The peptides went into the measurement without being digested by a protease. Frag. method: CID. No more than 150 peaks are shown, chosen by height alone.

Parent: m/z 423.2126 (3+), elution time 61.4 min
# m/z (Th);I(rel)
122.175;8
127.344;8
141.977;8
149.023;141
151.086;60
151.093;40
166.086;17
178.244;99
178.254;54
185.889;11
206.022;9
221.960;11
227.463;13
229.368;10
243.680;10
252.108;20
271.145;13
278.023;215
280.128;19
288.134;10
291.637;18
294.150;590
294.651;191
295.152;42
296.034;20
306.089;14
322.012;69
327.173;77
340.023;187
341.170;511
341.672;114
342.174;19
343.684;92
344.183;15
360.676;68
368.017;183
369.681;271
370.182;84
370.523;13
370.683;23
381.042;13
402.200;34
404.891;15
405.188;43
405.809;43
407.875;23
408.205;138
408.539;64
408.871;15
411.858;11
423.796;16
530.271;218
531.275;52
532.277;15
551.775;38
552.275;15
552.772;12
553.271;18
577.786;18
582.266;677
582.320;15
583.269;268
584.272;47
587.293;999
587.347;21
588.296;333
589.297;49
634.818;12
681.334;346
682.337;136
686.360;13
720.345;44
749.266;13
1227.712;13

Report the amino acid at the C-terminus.
Phenylalanine (F)

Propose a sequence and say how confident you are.
1) RYFDVGLHNF (prob. 99%)

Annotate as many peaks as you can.
ion	m/z
y5	587.293
b4	582.266
y5^2	294.150
b5^2	341.170
b5	681.334
y5 13C	588.296
b6^2	369.681
b4 13C	583.269
y4	530.271
y5^2 13C	294.651
b5 13C	682.337
b5^2 13C	341.672
y6^2	343.684
b6^2 13C	370.182
b6-H2O^2	360.676
y4 13C	531.275
y5 13C2	589.297
b4 13C2	584.272
b6-H2O	720.345
y5^2 13C2	295.152
b9^2	551.775
b6^2 13C2	370.683
HN internal	252.108
b5^2 13C2	342.174
y2	280.128
b4^2	291.637
y1	166.086
y4 13C2	532.277
b9^2 13C	552.275
y6^2 13C	344.183
y6	686.360
b9^2 13C2	552.772

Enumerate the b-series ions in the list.
b4, b5, b6 and b9.

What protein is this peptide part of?
Protein-cysteine N-palmitoyltransferase HHAT (HHAT, Q5VTY9), residues 336 to 345.